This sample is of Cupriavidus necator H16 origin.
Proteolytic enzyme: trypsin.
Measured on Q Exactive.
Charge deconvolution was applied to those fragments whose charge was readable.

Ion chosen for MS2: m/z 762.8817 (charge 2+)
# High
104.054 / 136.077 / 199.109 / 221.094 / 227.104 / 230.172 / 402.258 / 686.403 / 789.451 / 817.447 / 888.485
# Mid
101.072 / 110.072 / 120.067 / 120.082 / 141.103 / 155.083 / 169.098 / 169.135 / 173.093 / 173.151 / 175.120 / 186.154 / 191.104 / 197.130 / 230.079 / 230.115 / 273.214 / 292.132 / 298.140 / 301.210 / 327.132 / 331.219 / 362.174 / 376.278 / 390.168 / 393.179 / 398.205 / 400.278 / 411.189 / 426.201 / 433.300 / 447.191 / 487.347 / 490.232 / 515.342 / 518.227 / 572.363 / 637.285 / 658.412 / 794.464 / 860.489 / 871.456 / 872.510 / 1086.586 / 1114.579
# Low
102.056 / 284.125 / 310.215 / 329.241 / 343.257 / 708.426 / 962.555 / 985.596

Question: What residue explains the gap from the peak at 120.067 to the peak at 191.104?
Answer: The gap amounts to 71.037; the matching residue is alanine (A) at residue mass 71.037.

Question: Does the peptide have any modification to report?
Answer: Yes - a TMT 6/10/11-plex tag on the N-terminus.

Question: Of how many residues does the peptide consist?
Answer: 13 residues in total.

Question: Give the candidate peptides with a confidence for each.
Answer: [+229.1629]-ATIGNMAPEYGAT
ID confidence: near certain

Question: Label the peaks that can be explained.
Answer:
102.06	y(1)-H2O+
104.05	immonium M
120.07	y(1)+
136.08	immonium Y
141.10	int. AP-CO
169.10	int. AP
173.09	y(2)-H2O+
191.10	y(2)+
199.11	int. PE-CO
221.09	int. YG
227.10	int. PE
230.12	y(3)-H2O+
230.17	tag ion
273.21	a(1)+
292.13	int. YGA
298.14	int. APE
301.21	b(1)+
390.17	int. PEY
393.18	y(4)-H2O+
402.26	b(2)+
411.19	y(4)+
447.19	int. PEYG
487.35	a(3)+
515.34	b(3)+
518.23	int. PEYGA
572.36	b(4)+
637.29	y(6)+
658.41	a(5)+
686.40	b(5)+
789.45	a(6)+
817.45	b(6)+
860.49	a(7)+
871.46	b(7)-NH3+
888.49	b(7)+
1086.59	a(9)+
1114.58	b(9)+

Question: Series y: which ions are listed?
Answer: y1, y2, y4 and y6.

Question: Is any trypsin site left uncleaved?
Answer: Missed cleavages: none.

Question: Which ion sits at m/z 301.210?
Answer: That's b(1)+ at m/z 301.210, in other words the first residue (A), charge 1+.

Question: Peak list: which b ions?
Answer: b1, b2, b3, b4, b5, b6, b7 and b9.